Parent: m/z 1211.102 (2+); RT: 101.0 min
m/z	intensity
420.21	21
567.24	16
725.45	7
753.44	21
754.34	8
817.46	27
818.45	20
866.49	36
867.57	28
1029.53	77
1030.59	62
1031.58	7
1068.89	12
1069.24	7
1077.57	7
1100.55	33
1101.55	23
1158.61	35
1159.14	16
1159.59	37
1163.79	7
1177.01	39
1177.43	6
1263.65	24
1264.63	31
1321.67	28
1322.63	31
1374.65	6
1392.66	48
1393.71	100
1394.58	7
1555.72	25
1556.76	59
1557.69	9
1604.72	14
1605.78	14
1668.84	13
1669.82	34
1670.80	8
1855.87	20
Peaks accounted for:
b1 420.21
b2 567.24
a3 725.45
b3 753.44
b3 isotope 754.34
y7 817.46
b4 866.49
y9 or b5 1029.53
y10 1100.55
y10 isotope 1101.55
b6 1158.61
y11 1263.65
b7 1321.67
y12 1392.66
y13 1555.72
b10 1604.72
b10 isotope 1605.78
y14 1668.84
Assignment: [TMTpro]-DFWLYEYAPDVLETEAR (confident, 99%)
Monoisotopic mass: 2420.1861 Da
Share of listed intensity explained: 46%
Backbone bonds with an ion: 8 of 16
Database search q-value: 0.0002
Organism: Streptomyces formicae
Measured neutral mass: 2420.189 Da

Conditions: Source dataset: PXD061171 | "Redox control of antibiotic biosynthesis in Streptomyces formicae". The sample was prepared from Streptomyces formicae. enzyme=trypsin. MS instrument: Orbitrap Eclipse | fragmentation: CID. Expect fragment mass errors of up to 0.5 m/z.